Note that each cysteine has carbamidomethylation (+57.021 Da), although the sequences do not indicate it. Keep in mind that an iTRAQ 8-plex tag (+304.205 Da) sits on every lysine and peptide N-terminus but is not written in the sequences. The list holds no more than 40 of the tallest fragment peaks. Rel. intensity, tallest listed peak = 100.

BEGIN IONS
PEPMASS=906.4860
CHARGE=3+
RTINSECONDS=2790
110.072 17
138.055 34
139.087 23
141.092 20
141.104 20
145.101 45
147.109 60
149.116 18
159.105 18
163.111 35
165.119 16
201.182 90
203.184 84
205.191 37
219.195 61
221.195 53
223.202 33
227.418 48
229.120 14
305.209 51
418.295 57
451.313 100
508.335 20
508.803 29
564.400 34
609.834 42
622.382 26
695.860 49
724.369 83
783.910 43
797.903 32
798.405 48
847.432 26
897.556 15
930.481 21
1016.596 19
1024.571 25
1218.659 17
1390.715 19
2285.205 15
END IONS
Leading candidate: IVDRIDSDGDGFVTTEELK
Assignment confidence: 99%
Modifications: only the fixed ones
Elemental formula: C104[13C]14H193N29[15N]2O41
Calculated mass: 2716.4381 Da
Bonds covered: 9 of 18
Residues the ladder does not order: V2-D6, S7-D8, G9-D10, T14-E17
Ions assigned: 451.31 = y1, 724.37 = b11^2, 418.30 = b1, 305.21 = whole tag, 695.86 = b10^2, 798.41 = b12^2 13C, 609.83 = b8^2, 564.40 = y2, 797.90 = b12^2, 508.80 = b6^2, 847.43 = b13^2, 1024.57 = y6, 1390.72 = b10, 1016.60 = b6, 1218.66 = b8

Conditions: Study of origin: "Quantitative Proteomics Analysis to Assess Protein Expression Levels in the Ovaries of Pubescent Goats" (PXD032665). The sample was taken from Capra hircus. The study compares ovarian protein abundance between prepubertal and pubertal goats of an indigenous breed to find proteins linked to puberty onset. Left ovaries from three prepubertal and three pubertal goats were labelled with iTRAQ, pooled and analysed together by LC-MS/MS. Experimental condition: strain: Anhui white goat; material: ovary; itraq mix: prepubertal and pubertal ovaries. Digestion enzyme: trypsin. What were the spectra measured on? Q Exactive HF.